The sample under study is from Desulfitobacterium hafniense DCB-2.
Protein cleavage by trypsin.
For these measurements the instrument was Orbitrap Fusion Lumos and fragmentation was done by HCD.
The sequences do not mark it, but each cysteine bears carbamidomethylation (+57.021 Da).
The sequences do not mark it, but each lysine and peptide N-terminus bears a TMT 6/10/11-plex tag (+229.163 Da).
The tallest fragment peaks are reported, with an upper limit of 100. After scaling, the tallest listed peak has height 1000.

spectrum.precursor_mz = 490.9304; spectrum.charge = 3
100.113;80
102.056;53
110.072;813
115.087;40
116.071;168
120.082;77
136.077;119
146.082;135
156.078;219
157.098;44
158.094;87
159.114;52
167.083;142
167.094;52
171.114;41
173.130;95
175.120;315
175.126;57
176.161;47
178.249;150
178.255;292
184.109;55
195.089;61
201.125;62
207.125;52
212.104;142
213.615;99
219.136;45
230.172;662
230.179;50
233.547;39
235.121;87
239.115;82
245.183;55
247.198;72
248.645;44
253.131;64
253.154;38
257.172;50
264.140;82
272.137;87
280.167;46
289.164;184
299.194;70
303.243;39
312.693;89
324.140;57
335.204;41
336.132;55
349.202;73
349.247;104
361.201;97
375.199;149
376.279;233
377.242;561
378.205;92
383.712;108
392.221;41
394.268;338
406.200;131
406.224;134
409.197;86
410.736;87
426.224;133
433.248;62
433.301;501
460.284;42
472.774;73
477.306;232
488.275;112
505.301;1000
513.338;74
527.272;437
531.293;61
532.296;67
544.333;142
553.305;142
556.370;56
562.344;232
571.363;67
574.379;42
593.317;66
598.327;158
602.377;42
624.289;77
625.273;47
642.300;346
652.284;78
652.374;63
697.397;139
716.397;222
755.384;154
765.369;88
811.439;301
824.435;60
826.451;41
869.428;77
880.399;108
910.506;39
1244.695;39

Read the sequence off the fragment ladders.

In neutral form, the 3+ precursor at m/z 490.9304 has a mass of 1469.769 Da.

y series, C-terminal end first, starting from the mass of water plus a proton (19.018):
y1 175.120: +156.102 = R
y2 289.164: +114.044 = N
y3 426.224: +137.060 = H
y4 527.272: +101.048 = T
y5 642.300: +115.028 = D
y6 755.384: +113.084 = L/I
y7 869.428: +114.044 = N
How far from the last y ion to MH+? 601.35 = a gap, not read here

From the N-terminus, the b series, with one proton (1.007) as its origin:
b1 377.242: +376.235 = F with the terminal +229.16
b2 505.301: +128.059 = Q
b4 716.397: +211.096 = maybe N + P; order not shown

Given the precursor mass, the b ion at 505.301 and the y ion at 869.428 break bonds that are 97.05 apart: P

FQPNIDTHNR, calculated mass 1469.758 Da, is the peptide that was matched. The ladders do not distinguish L from I.

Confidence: 99%
Assignments:
y1	175.12
y2	289.16
y3	426.22
y3 2+	213.62
y4	527.27
y4 2+	264.14
y5	642.30
y6	755.38
y7	869.43
b1	377.24
b2	505.30
b4	716.40
y1-NH3	158.09
y2-NH3	272.14
y3-NH3	409.20
y5-H2O	624.29
y5-NH3	625.27
b2-NH3	488.28
a1	349.25
a2	477.31
imm(H)	110.07
imm(F)	120.08
cleaved tag	230.17